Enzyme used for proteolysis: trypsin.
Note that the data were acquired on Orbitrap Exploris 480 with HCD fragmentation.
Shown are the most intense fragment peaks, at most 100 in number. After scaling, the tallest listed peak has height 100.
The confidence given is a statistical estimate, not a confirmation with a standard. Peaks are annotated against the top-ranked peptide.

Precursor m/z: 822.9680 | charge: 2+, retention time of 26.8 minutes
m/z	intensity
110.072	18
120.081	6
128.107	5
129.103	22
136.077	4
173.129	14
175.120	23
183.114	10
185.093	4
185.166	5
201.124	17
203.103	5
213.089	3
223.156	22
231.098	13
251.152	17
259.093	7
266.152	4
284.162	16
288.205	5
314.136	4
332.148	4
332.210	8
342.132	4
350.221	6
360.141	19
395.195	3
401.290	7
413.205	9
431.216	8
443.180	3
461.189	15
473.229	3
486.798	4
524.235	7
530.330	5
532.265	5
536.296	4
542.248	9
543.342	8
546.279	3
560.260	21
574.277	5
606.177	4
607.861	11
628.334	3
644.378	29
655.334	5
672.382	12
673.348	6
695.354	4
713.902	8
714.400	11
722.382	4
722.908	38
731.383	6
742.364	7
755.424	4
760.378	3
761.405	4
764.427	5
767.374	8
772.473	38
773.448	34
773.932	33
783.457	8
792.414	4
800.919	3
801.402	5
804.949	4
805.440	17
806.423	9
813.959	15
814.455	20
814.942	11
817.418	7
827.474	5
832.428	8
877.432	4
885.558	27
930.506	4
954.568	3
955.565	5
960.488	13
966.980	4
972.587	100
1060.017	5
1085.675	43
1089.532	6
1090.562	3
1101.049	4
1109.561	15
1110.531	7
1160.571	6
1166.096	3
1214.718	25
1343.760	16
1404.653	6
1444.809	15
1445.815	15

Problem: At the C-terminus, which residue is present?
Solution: Arginine (R).

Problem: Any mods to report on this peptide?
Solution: No, none.

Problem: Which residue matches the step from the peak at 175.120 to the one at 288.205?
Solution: They sit 113.085 apart, and that matches leucine or isoleucine (L/I) (residue mass 113.084).

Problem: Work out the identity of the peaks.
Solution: 175.12 y1 +R, 288.21 y2 +I, 401.29 y3 +L, 530.33 y4 +E, 644.38 y5 +N, 772.47 y6 +K, 885.56 y7 +L, 972.59 y8 +S, 486.80 y8++, 1085.68 y9 +I, 543.34 y9++, 1214.72 y10 +E, 607.86 y10++, 1343.76 y11 +E, 672.38 y11++, 1444.81 y12 +T, 722.91 y12++, 201.12 b2 +VT, 431.22 b4 +TE, 560.26 b5 +E, 673.35 b6 +I, 760.38 b7 +S, 955.57 y8-NH3, 713.90 y12-H2O++, 714.40 y12-NH3++, 764.43 y13-H2O++, 183.11 b2-H2O, 284.16 b3-H2O, 413.21 b4-H2O, 542.25 b5-H2O, 655.33 b6-H2O, 742.36 b7-H2O, 173.13 a2, 532.27 a5, 813.96 prec-H2O++, 814.46 prec-NH3++, 185.09 TT-H2O internal, 203.10 TT internal, 213.09 TE-H2O internal, 231.10 TE internal, 259.09 EE internal, 314.14 TTE-H2O internal, 332.15 TTE internal, 342.13 TEE-H2O internal, 360.14 TEE internal, 461.19 TTEE internal, 473.23 TEEI internal, 1445.82 y12 isotope

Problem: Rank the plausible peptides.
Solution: VTTEEISLKNELIR
Assignment confidence: 99%
Likely interfering peptide: HIVWWTLKDEAEGATGAENGRK (3+), giving 251.15 b2, 350.22 b3, 722.38 b5, 731.38 y7, 832.43 y8, 960.49 y10, 1089.53 y11, 1160.57 y12, 1404.65 y14